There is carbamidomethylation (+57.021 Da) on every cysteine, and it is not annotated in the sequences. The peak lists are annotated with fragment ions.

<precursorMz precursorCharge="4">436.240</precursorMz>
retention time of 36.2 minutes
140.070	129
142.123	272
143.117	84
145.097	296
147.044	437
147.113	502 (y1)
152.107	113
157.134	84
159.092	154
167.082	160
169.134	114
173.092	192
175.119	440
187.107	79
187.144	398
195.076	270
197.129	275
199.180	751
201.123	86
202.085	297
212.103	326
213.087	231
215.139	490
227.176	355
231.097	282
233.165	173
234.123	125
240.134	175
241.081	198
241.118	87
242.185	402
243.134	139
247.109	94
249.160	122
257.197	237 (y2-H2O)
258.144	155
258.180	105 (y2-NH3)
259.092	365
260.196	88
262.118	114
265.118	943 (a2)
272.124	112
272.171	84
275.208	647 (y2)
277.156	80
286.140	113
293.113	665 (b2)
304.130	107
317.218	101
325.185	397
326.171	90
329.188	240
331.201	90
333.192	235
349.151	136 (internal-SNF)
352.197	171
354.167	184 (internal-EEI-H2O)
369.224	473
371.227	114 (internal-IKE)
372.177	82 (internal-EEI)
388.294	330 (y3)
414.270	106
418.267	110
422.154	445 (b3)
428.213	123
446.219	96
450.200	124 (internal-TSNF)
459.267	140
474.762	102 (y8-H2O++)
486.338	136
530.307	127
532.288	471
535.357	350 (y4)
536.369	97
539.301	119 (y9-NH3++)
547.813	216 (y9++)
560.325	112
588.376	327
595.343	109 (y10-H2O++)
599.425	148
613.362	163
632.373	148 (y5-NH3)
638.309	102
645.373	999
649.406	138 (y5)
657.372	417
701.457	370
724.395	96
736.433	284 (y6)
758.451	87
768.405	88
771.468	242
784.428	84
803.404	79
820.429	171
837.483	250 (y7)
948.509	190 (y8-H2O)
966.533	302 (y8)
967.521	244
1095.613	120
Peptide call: YEEIIKETSNFIKK
Probability: 99%
Modified residues: none | Elemental formula: C80H128N18O25 | Monoisotopic mass: 1740.9298 Da | Bond coverage: 11 of 13 | Protein match: Elongation factor 1-alpha (A0A6B9ESN0) | Location: 121-134 | Taxon: Madurella mycetomatis | Observed mass: 1740.931 Da

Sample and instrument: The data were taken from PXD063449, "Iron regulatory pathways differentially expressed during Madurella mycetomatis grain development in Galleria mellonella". organism=Madurella mycetomatis. Experimental condition: strain: MM55; material: mycelia; treatment: iron limitation; time: 7 days; medium: iron-deplete yeast nitrogen base with glucose and glutamine, pH 6.5; extract: SDS lysate, FASP tryptic digest. Proteins were cut into peptides with trypsin. MS/MS on Q Exactive, fragmentation by HCD.